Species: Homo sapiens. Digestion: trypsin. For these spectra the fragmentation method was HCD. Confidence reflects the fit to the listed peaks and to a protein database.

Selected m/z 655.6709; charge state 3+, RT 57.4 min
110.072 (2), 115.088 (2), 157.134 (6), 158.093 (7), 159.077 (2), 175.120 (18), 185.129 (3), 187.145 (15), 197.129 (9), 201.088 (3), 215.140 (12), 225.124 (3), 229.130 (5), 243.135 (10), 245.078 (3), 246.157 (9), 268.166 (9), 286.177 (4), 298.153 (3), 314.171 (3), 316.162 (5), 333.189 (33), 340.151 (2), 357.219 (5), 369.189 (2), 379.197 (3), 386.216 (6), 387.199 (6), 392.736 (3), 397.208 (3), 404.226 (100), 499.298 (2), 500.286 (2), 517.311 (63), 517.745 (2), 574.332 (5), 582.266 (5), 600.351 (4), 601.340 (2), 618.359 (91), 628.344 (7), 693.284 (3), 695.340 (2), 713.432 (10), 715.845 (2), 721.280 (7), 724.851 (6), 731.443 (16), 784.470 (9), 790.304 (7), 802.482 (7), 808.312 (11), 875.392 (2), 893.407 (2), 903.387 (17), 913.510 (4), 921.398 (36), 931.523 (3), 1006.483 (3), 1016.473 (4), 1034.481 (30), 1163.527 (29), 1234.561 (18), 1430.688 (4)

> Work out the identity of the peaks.
y1 at 175.120; y2 at 246.157; y3 at 333.189; y4 at 404.226; y5 at 517.311; y6 at 618.359; y7 at 731.443; y8 at 802.482; y9 at 931.523; b2 at 225.124; b3 at 340.151; b6 at 721.280; b7 at 808.312; b8 at 921.398; b9 at 1034.481; b9^2 at 517.745; b10 at 1163.527; b10^2 at 582.266; b11 at 1234.561; b13^2 at 724.851; y1-NH3 at 158.093; y2-NH3 at 229.130; y3-NH3 at 316.162; y4-H2O at 386.216; y4-NH3 at 387.199; y5-H2O at 499.298; y5-NH3 at 500.286; y6-H2O at 600.351; y7-H2O at 713.432; y7-H2O^2 at 357.219; y8-H2O at 784.470; y8-H2O^2 at 392.736; y9-H2O at 913.510; b7-H2O at 790.304; b8-H2O at 903.387; b9-H2O at 1016.473; b13-H2O at 1430.688; b13-H2O^2 at 715.845; a2 at 197.129; a6 at 693.284; a8 at 893.407; a9 at 1006.483; internal AL-CO at 157.134; internal AS at 159.077; internal AL at 185.129; internal LT-CO at 187.145; internal EA at 201.088; internal LT at 215.140; internal LE at 243.135; internal DE at 245.078; internal ALT-H2O at 268.166; internal ALT at 286.177; internal LEA at 314.171; immonium H at 110.072

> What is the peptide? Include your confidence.
(-17.03)-QLDEDHSLLEALTLASAR
Est. probability: 0.99
Runners-up: nothing close

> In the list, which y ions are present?
y1, y2, y3, y4, y5, y6, y7, y8 and y9.

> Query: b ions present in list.
b2, b3, b6, b7, b8, b9, b10, b11 and b13.

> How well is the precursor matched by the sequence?
Taking 655.6690 as the calculated m/z, the error equals +2.9 ppm.

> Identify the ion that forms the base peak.
m/z 404.226, ion y4, the last 4 residues (ASAR), charge 1+.